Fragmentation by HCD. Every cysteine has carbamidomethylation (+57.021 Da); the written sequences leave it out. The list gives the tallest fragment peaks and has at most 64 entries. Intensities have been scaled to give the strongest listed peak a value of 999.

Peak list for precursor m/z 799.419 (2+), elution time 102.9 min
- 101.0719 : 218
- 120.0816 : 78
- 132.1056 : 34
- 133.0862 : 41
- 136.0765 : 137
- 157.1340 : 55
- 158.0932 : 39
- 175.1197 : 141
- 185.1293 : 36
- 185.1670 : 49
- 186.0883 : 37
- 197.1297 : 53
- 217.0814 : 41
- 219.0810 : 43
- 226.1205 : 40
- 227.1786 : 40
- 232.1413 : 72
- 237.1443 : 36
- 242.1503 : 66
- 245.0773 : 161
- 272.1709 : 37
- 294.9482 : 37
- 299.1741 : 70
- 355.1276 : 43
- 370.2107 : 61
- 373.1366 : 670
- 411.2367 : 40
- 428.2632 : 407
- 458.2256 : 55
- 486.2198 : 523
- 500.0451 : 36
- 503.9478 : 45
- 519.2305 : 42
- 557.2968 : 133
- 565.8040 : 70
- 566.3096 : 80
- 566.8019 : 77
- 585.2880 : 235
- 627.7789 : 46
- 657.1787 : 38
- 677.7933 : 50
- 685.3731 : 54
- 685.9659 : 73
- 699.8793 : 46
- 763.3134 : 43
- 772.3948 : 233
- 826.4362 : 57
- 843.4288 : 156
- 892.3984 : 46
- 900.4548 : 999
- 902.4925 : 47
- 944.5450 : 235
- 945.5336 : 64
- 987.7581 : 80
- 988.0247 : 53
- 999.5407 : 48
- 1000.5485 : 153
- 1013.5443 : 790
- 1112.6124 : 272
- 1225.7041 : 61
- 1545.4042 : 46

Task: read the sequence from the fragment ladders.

Precursor m/z 799.419 at 2+ works out to 1596.823 Da neutral mass.

Reading from the C-terminal end, the y series starts at water plus a proton (19.018):
y1 175.1197: +156.1019 = R
y2 232.1413: +57.0216 = G
y4 428.2632: +196.1219 = a gap that could be P + V
y5 557.2968: +129.0336 = E
y6 685.3731: +128.0763 = Q
y7 772.3948: +87.0217 = S
y8 843.4288: +71.0340 = A
y9 900.4548: +57.0260 = G
y10 1013.5443: +113.0895 = L/I
y11 1112.6124: +99.0681 = V
y12 1225.7041: +113.0917 = L/I
The last y ion falls 372.13 short of MH+, which corresponds to an unresolved gap

Reading from the N-terminal end, the b series starts at a proton (1.007):
b2 245.0773: +244.0700 = a gap that could be D + E, or M(+15.99) + P
b3 373.1366: +128.0593 = Q
b4 486.2198: +113.0832 = L/I
b5 585.2880: +99.0682 = V
b(n) 826.4362: +241.1482 = a gap that could be L/I + Q

Sequence with mass gaps: {244.0700}QLVLGASQE{196.1219}GR. I and L are not distinguished.

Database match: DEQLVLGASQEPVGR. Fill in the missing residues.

The gap of 244.0700 is DE, calculated 244.070.
The gap of 196.1219 is PV, calculated 196.121.
Peptide mass: 1596.811 Da (calculated).

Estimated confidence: high, 99%
Ion assignments: 900.4548 -> y9 | 1013.5443 -> y10 | 373.1366 -> b3 | 486.2198 -> b4 | 428.2632 -> y4 | 1112.6124 -> y11 | 585.2880 -> b5 | 772.3948 -> y7 | 101.0719 -> immonium Q | 245.0773 -> b2 | 843.4288 -> y8 | 175.1197 -> y1 | 557.2968 -> y5 | 232.1413 -> y2 | 242.1503 -> int(QL) | 1225.7041 -> y12 | 826.4362 -> b8 | 458.2256 -> a4 | 685.3731 -> y6 | 197.1297 -> int(PV) | 355.1276 -> b3-H2O | 217.0814 -> a2 | 411.2367 -> y4-NH3 | 158.0932 -> y1-NH3